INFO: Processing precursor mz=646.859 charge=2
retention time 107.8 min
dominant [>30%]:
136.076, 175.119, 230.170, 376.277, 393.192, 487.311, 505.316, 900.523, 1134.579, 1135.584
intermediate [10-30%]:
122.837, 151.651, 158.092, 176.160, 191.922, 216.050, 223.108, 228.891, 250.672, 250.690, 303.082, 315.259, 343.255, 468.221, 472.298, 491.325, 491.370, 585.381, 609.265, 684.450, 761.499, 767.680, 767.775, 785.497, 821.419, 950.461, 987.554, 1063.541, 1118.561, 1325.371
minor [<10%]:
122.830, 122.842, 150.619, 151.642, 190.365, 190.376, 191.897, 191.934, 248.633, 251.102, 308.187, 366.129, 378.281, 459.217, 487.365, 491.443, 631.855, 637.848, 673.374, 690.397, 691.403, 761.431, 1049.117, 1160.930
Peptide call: (+229.16)-IELVTDSMR
Probability correct: 99%
Close rivals: -
Modifications: a TMT 6/10/11-plex tag on the N-terminus
Chemical formula: C52[13C]4H98N13[15N]O18S
Explained intensity: 41%
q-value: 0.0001
Observed mass: 1291.703 Da
Residues whose order the peaks leave open: none
Fragment ions:
175.119 y_1
393.192 y_3
609.265 y_5
821.419 y_7
950.461 y_8
343.255 b_1
472.298 b_2
585.381 b_3
684.450 b_4
785.497 b_5
900.523 b_6
987.554 b_7
158.092 y_1-NH3
315.259 a_1
637.848 precursor-H2O++
230.170 cleaved tag

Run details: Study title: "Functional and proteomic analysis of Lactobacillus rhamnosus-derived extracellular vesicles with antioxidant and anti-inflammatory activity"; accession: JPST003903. The material is from Lacticaseibacillus rhamnosus. Conditions of this sample: strain: BS-Pro-8 (KCTC 15876BP); material: bacterial vesicles (extracellular vesicles and cell-derived vesicles, pooled); method: TMT 6-plex, nano-LC C18, Orbitrap Exploris 480; tmt channels: extracellular vesicles and cell-derived vesicles. Digested with trypsin. Ion dissociation was performed by HCD.